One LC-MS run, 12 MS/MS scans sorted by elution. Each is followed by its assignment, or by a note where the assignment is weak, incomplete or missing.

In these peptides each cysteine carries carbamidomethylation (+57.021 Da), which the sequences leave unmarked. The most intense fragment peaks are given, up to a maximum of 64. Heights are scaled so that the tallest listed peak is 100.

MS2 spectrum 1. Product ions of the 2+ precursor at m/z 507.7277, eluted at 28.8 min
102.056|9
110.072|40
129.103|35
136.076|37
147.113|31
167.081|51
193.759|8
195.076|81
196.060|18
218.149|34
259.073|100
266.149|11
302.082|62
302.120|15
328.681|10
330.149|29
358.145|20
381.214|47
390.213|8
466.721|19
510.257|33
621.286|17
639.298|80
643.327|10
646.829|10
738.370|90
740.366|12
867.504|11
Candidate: EM(ox)VEEYAK [0.99]
Precursor error: +3.2 ppm
Backbone bonds with an ion: 6 of 7
Assigned peaks:
102.056 a1
129.103 y1-H2O
136.076 immonium Y
147.113 y1
218.149 y2
259.073 b2-H2O
358.145 b3-H2O
381.214 y3
510.257 y4
621.286 y5-H2O
639.298 y5
738.370 y6

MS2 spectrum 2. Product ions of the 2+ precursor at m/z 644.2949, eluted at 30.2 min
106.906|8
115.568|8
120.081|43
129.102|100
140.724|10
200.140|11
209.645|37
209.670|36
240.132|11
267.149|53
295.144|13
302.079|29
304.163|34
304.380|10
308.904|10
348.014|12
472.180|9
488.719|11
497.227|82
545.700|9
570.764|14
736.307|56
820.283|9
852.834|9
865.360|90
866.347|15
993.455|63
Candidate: FFKESSEEER [0.99]
Precursor error: -2.1 ppm
Backbone bonds with an ion: 5 of 9
Assigned peaks:
120.081 immonium F
267.149 a2
295.144 b2
304.163 y2
488.719 y8-NH3²⁺
497.227 y8²⁺
570.764 y9²⁺
736.307 y6
865.360 y7
993.455 y8

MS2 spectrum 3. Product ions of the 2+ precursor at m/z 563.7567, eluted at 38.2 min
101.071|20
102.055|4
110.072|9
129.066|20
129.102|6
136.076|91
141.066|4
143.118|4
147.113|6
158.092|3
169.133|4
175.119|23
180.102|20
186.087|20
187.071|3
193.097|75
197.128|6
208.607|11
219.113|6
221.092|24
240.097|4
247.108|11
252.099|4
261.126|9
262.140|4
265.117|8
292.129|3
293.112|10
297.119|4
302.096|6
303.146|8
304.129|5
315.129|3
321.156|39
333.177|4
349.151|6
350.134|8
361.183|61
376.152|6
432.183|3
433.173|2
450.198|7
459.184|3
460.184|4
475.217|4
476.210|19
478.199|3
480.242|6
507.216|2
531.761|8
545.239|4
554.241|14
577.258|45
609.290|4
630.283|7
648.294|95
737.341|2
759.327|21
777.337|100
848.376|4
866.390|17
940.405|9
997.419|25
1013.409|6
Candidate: LM(ox)EQEFADK [0.90]
Precursor error: -2.1 ppm
Backbone bonds with an ion: 8 of 8
Assigned peaks:
101.071 immonium Q
102.055 immonium E
129.102 y1-H2O
147.113 y1
197.128 b2-CH4SO
261.126 b2
262.140 y2
333.177 y3
475.217 y8-CH4SO²⁺
480.242 y4
507.216 y8²⁺
531.761 parent-CH4SO²⁺
609.290 y5
737.341 y6
848.376 y7-H2O
866.390 y7

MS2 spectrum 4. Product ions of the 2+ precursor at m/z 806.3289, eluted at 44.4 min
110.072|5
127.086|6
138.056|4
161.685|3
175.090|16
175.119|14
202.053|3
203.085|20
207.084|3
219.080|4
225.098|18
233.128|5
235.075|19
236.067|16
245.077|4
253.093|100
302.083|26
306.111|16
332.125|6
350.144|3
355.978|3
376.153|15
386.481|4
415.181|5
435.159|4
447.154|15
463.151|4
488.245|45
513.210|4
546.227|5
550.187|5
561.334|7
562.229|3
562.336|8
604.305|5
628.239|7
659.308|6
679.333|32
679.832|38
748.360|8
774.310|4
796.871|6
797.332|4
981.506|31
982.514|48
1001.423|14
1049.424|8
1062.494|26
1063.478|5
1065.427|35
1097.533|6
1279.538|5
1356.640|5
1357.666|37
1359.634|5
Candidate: AMEDVGSDM(ox)GNPSER at M+1 [0.75]
Assigned peaks:
175.090 a2
175.119 y1
203.085 b2
332.125 b3
447.154 b4
488.245 y4
546.227 b5
659.308 y6
1001.423 y10-CH4SO
1065.427 y10
Likely co-fragmented peptide: DHPYDPAHDSVLSR, charge 2, m/z 804.87; its peaks: b2 253.093, b3 350.144, b4 513.210, y5 561.334, b5 628.239, y9 981.506

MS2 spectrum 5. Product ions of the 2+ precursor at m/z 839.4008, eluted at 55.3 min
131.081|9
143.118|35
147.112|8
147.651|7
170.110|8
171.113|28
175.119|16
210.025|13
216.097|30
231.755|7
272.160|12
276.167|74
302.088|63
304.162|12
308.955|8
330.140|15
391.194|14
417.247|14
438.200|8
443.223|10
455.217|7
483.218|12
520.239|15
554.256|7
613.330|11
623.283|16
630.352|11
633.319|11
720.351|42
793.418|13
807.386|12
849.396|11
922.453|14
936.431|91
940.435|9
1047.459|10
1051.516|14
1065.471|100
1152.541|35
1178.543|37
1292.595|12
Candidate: AVTNNLESESLEDTR [0.99]
Precursor error: +1.0 ppm
Backbone bonds with an ion: 13 of 14
Assigned peaks:
143.118 a2
171.113 b2
175.119 y1
216.097 internal-TN
272.160 b3
276.167 y2
330.140 internal-TNN
391.194 y3
443.223 internal-TNNL
483.218 b5-NH3
520.239 y4
613.330 b6
633.319 y5
720.351 y6
849.396 y7
936.431 y8
940.435 b9-H2O
1047.459 y9-H2O
1065.471 y9
1178.543 y10
1292.595 y11

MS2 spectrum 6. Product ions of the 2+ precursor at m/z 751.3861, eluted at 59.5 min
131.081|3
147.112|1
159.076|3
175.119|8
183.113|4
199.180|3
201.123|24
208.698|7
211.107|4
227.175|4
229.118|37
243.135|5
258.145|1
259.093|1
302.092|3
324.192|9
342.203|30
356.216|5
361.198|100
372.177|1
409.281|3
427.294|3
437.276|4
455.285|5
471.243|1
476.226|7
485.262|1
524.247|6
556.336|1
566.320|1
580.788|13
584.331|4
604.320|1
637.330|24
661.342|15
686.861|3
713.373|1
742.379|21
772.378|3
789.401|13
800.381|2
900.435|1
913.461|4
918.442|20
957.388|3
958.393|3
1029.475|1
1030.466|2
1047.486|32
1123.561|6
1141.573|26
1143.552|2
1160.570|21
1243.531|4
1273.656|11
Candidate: EVLLEEQGKDWR [0.99]
Precursor error: +0.3 ppm
Backbone bonds with an ion: 11 of 11
Assigned peaks:
175.119 y1
199.180 internal-LL-CO
201.123 a2
211.107 b2-H2O
227.175 internal-LL
229.118 b2
243.135 internal-LE
259.093 internal-EE
324.192 b3-H2O
342.203 b3
356.216 internal-LLE
361.198 y2
372.177 internal-LEE
427.294 a4
437.276 b4-H2O
455.285 b4
476.226 y3
485.262 internal-LLEE
524.247 y8²⁺
556.336 a5
566.320 b5-H2O
580.788 y9²⁺
584.331 b5
604.320 y4
637.330 y10²⁺
661.342 y5
686.861 y11²⁺
713.373 b6
742.379 parent-H2O²⁺
772.378 y6-NH3
789.401 y6
900.435 y7-H2O
918.442 y7
1029.475 y8-H2O
1030.466 y8-NH3
1047.486 y8
1123.561 b10-H2O
1141.573 b10
1143.552 y9-NH3
1160.570 y9
1273.656 y10

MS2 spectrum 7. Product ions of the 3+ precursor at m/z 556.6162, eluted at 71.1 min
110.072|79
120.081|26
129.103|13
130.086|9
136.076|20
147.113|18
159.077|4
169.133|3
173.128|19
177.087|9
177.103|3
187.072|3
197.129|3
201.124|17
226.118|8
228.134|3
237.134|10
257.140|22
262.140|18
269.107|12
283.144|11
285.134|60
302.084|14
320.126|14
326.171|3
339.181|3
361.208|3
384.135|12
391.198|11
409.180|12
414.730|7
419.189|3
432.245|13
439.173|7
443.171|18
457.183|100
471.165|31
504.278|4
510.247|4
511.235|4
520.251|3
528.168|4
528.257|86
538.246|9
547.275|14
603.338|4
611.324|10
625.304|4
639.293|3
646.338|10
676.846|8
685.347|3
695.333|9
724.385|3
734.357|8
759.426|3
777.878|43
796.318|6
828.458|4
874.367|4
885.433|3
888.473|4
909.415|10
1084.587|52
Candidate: ISDMHPVEIVDAVDK [0.99]
Precursor error: +1.9 ppm
Backbone bonds with an ion: 13 of 14
Assigned peaks:
110.072 immonium H
129.103 y1-H2O
130.086 y1-NH3
147.113 y1
173.128 a2
201.124 b2
262.140 y2
326.171 internal-PVE
361.208 y3
384.135 internal-DMH
432.245 y4
471.165 internal-SDMH
547.275 y5
611.324 y11²⁺
646.338 y6
676.846 y12²⁺
734.357 y13²⁺
759.426 y7
777.878 y14²⁺
888.473 y8
909.415 b8
1084.587 y10

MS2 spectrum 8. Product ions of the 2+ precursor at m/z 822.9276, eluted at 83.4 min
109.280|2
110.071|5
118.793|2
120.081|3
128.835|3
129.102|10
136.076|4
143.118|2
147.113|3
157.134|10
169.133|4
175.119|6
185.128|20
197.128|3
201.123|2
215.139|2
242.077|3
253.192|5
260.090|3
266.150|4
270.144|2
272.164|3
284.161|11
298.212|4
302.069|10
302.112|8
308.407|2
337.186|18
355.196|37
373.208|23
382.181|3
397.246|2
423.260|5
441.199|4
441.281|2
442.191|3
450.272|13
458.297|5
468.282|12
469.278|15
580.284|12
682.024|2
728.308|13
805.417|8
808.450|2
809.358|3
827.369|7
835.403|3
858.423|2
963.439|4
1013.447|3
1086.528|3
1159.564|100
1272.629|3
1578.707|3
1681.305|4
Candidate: ALSTLPVEDSAEVWK [0.90]
Precursor error: -0.0 ppm
Backbone bonds with an ion: 6 of 14
Assigned peaks:
129.102 y1-H2O
147.113 y1
157.134 a2
169.133 internal-PV-CO
185.128 b2
197.128 internal-PV
201.123 internal-LS
215.139 internal-TL
272.164 b3
355.196 b4-H2O
373.208 b4
441.199 internal-PVED
468.282 b5-H2O
580.284 y10²⁺
963.439 y8
1159.564 y10
1272.629 y11

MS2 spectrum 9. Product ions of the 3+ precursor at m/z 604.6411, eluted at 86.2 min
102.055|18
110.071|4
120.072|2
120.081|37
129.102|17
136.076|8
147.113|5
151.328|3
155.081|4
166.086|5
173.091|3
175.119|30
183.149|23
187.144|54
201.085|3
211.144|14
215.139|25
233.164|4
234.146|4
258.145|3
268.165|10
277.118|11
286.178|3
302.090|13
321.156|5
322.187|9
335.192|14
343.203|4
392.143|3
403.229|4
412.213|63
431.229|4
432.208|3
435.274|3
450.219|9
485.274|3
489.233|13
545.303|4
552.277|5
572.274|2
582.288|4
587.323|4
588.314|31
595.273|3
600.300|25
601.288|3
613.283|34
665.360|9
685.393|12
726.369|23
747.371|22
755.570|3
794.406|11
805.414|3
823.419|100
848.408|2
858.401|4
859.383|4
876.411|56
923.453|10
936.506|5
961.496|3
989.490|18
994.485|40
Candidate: KENLDFELPLYDTSK [0.99]
Precursor error: +1.4 ppm
Backbone bonds with an ion: 12 of 14
Assigned peaks:
102.055 immonium E
120.081 immonium F
129.102 y1-H2O
136.076 immonium Y
147.113 y1
183.149 internal-LP-CO
211.144 internal-LP
234.146 y2
258.145 b2
277.118 internal-FE
335.192 y3
392.143 internal-DFE
412.213 y7²⁺
432.208 y4-H2O
450.219 y4
485.274 b4
489.233 internal-PLYD
582.288 b5-H2O
595.273 y5-H2O
600.300 b5
613.283 y5
726.369 y6
747.371 b6
805.414 y7-H2O
823.419 y7
858.401 b7-H2O
859.383 b7-NH3
876.411 b7
936.506 y8
961.496 a8
989.490 b8
Likely co-fragmented peptide: TLAEELTEFR, charge 2, m/z 604.81; its peaks: y1 175.119, b2 215.139, b3 286.178, y2 322.187, y4 552.277, y5 665.360, y6 794.406, y7 923.453, y8 994.485

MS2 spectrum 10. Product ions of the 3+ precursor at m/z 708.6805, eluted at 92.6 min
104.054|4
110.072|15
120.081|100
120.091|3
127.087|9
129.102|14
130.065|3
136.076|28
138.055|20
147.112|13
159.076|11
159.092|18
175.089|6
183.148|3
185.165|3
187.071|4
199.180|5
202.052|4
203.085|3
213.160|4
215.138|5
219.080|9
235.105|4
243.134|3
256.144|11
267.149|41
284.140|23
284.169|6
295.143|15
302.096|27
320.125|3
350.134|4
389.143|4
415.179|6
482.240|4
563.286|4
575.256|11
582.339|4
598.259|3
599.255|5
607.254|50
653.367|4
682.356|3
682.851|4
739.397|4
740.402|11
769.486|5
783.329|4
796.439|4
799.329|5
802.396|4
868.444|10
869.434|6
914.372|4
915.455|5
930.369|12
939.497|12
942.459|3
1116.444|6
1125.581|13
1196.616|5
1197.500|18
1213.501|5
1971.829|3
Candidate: FFSNGFDLAWAQSAGHGAIK [0.90]
Precursor error: -1.3 ppm
Backbone bonds with an ion: 8 of 19
Assigned peaks:
110.072 immonium H
120.081 immonium F
129.102 y1-H2O
147.112 y1
159.092 immonium W
267.149 a2
295.143 b2
320.125 internal-GFD
563.286 y11²⁺
582.339 y6
653.367 y7
740.402 y8
915.455 y18²⁺
939.497 y10
1125.581 y11
1196.616 y12

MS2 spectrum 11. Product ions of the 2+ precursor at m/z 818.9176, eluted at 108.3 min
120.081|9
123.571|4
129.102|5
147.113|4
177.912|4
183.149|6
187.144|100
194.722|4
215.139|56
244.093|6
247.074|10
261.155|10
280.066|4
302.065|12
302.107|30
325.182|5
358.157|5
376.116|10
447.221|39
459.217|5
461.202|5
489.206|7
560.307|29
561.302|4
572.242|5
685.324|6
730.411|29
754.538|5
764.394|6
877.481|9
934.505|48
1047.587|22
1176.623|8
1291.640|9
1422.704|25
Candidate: TIMDELGFGIIGENK [0.99]
Precursor error: +1.7 ppm
Backbone bonds with an ion: 11 of 14
Assigned peaks:
120.081 immonium F
129.102 y1-H2O
147.113 y1
187.144 a2
215.139 b2
244.093 internal-EN
247.074 internal-MD
261.155 y2
376.116 internal-MDE
447.221 y4
461.202 b4
489.206 internal-IMDE
560.307 y5
572.242 b5-H2O
685.324 b6-H2O
730.411 y7
877.481 y8
934.505 y9
1047.587 y10
1176.623 y11
1291.640 y12
1422.704 y13

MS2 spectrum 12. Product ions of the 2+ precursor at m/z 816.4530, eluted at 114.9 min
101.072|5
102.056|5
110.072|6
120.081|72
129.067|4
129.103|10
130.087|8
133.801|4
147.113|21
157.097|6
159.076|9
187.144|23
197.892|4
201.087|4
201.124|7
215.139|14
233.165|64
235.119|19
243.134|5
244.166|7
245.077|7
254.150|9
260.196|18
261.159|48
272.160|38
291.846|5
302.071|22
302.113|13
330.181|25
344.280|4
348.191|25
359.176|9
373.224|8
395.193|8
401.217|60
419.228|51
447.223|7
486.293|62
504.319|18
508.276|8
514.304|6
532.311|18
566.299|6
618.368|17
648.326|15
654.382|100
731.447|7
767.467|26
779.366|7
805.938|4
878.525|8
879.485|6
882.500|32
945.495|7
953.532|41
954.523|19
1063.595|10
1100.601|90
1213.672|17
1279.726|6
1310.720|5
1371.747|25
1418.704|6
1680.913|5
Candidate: FLSAIFADIPAPELK [0.99]
Precursor error: -3.4 ppm
Backbone bonds with an ion: 11 of 14
Assigned peaks:
102.056 immonium E
120.081 immonium F
129.103 y1-H2O
130.087 y1-NH3
147.113 y1
159.076 internal-SA
201.124 internal-LS
215.139 internal-EL-CO
233.165 a2
243.134 internal-EL
254.150 internal-LSA-H2O
260.196 y2
261.159 b2
272.160 internal-LSA
330.181 b3-H2O
348.191 b3
395.193 internal-PAPE
401.217 b4-H2O
419.228 b4
447.223 internal-IFAD
486.293 y4
508.276 internal-PAPEL
514.304 b5-H2O
532.311 b5
654.382 y6
767.467 y7
882.500 y8
953.532 y9
1100.601 y10
1213.672 y11
1371.747 y13
Likely co-fragmented peptide: HPWNIMTTSADEGQFLNMLIK, charge 3, m/z 816.07; its peaks: b2 235.119, y4 504.319, y5 618.368, b5 648.326, y6 731.447, b6 779.366, y9 1063.595

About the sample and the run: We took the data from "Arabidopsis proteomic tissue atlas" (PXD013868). Species of origin: Arabidopsis thaliana. Recorded for this sample: strain: Columbia-0; genotype: wild type. enzyme=trypsin. MS/MS on Q Exactive HF, fragmentation by HCD.